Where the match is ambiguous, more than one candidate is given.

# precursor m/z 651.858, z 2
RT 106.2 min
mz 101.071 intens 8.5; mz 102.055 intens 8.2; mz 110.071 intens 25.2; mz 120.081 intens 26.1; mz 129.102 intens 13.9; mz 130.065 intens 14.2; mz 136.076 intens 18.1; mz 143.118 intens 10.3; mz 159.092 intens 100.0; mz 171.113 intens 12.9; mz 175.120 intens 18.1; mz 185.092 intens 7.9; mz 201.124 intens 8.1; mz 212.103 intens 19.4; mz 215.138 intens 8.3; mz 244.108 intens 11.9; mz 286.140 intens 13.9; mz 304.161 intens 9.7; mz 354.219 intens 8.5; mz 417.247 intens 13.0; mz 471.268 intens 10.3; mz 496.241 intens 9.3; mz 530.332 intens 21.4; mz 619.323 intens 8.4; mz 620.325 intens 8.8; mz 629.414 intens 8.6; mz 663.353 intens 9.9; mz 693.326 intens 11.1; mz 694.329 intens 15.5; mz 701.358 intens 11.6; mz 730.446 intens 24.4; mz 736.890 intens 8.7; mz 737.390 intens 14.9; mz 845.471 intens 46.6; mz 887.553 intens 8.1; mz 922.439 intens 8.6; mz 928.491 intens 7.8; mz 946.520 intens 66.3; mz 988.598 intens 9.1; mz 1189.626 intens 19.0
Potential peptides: {"LGWTDTVLLER": 0.99}
Molecular formula: C59H95N15O18; Cleavages seen: 9 of 10; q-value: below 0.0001; Measured neutral mass: 1301.701 Da; Residues whose order the peaks leave open: T6-V7
Peak assignments:
159.092 → immonium W
946.520 → y8
845.471 → y7
730.446 → y6
530.332 → y4
1189.626 → y10
175.120 → y1
417.247 → y3
171.113 → b2
244.108 → internal-GW
143.118 → a2
304.161 → y2
102.055 → immonium E
201.124 → internal-TV

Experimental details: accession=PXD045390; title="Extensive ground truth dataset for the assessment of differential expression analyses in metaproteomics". Enzyme used for proteolysis: trypsin. Spectra were recorded on Orbitrap Exploris 480 using HCD fragmentation.